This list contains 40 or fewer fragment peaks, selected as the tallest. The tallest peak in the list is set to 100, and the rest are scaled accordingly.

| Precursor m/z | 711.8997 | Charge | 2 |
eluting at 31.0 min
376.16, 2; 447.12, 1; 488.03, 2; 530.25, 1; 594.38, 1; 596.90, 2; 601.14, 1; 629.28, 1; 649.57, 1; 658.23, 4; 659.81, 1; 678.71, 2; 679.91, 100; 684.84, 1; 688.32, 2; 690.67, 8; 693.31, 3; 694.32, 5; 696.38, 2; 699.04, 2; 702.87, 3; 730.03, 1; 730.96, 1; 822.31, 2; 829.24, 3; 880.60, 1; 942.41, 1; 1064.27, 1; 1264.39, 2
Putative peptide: [+229.1629]-EEIEVM[+15.9949]AK[+229.1629]
Chance of being right: 90%
Chemical formula: C56[13C]8H109N11[15N]2O20S
Theoretical neutral mass: 1421.7842 Da
Precursor mass error: +0.5 ppm
Intensity explained: 5%
Cleavages seen: 2 of 7
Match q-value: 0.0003
Protein: CAAX prenyl protease 1 homolog (ZMPSTE24, O75844)
Protein's organism: Homo sapiens
Precursor neutral mass: 1421.785 Da
Identified fragments: y4 = 693.31 | p-H2O 2+ = 702.87 | b5 = 829.24

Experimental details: Organism: Homo sapiens. Recorded for this sample: material: cells (streptavidin-enriched proximity-labeled proteins); genotype: doxycycline-inducible AT1R-APEX overexpression; extract: biotin-streptavidin enrichment; method: TMT multiplexed labeling, Orbitrap. The digesting enzyme was trypsin. How were the ions fragmented? By CID. Low-resolution MS/MS; allow 0.5 m/z on fragment masses.